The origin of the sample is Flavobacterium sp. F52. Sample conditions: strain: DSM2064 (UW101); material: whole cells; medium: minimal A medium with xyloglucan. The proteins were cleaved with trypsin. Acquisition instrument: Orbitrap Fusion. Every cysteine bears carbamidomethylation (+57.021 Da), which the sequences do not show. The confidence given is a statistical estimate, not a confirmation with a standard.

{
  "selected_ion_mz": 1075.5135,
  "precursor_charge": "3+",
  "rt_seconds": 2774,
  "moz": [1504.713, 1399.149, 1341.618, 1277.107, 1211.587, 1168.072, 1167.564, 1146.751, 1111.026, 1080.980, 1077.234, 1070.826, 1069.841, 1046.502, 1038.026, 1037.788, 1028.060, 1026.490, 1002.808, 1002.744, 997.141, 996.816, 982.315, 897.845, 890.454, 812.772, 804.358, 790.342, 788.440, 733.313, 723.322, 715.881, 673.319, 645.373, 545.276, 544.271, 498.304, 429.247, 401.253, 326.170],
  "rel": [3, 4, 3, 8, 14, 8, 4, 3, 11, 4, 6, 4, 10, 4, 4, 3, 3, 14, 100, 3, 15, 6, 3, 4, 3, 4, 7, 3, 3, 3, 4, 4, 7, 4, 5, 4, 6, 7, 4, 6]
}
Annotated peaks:
- y4, 498.304
- y5, 645.373
- y13 2+, 715.881
- y18 2+, 1046.502
- y19 2+, 1111.026
- y20 2+, 1167.564
- y26 3+, 1002.808
- y27 3+, 1026.490
- b4, 429.247
- b5, 544.271
- b6, 673.319
- b7, 804.358
- a4, 401.253
- precursor-NH3 3+, 1069.841
- int(PID), 326.170
- y20 2+ isotope, 1168.072
Call: FAPIDEMSLEEWNTMIDTNLTGAFHTLK
Probability: 0.90
PTMs: none
Molecular formula: C144H218N34O46S2
Explained intensity: 63%
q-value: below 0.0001
Precursor neutral mass: 3223.519 Da